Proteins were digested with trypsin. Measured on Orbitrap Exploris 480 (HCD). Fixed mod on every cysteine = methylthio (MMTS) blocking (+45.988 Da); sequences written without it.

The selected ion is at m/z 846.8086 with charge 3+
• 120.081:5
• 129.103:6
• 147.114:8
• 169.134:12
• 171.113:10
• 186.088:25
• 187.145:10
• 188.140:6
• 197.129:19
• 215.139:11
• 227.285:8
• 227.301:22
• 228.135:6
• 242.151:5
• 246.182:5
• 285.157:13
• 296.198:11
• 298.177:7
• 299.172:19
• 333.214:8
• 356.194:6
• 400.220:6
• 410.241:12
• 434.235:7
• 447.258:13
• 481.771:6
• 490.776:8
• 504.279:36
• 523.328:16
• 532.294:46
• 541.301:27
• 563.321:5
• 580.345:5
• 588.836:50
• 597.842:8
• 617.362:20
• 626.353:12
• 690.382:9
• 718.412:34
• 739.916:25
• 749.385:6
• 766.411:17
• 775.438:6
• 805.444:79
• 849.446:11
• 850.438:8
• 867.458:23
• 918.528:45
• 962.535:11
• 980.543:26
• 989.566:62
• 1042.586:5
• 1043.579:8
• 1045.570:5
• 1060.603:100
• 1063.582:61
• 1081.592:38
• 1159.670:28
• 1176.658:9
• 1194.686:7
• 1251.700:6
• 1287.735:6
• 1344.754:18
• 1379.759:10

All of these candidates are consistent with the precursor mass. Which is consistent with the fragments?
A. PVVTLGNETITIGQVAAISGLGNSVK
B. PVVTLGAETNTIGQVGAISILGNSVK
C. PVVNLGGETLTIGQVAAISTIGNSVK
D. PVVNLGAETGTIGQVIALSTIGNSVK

Which one? C, PVVNLGGETLTIGQVAAISTIGNSVK.

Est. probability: 0.99
Fragment matches: y1-H2O = 129.103 | y1 = 147.114 | a2 = 169.134 | int. LG = 171.113 | int. GQ = 186.088 | int. TL-CO = 187.145 | b2 = 197.129 | int. TL = 215.139 | int. NL = 228.135 | int. VAA = 242.151 | y2 = 246.182 | int. NLG = 285.157 | b3 = 296.198 | int. IGQ = 299.172 | y3 = 333.214 | int. GQVA = 356.194 | int. TIGQ = 400.220 | b4 = 410.241 | y4 = 447.258 | y5 = 504.279 | b5 = 523.328 | b6-NH3 = 563.321 | b6 = 580.345 | y6 = 617.362 | y7 = 718.412 | b8-NH3 = 749.385 | b8 = 766.411 | y8 = 805.444 | b9-H2O = 849.446 | b9-NH3 = 850.438 | b9 = 867.458 | y9 = 918.528 | b10-H2O = 962.535 | b10 = 980.543 | y10 = 989.566 | y11-H2O = 1042.586 | y11-NH3 = 1043.579 | y11 = 1060.603 | b11-H2O = 1063.582 | b11 = 1081.592 | y12 = 1159.670 | b12-H2O = 1176.658 | b12 = 1194.686 | b13 = 1251.700 | y13 = 1287.735 | y14 = 1344.754 | b14 = 1379.759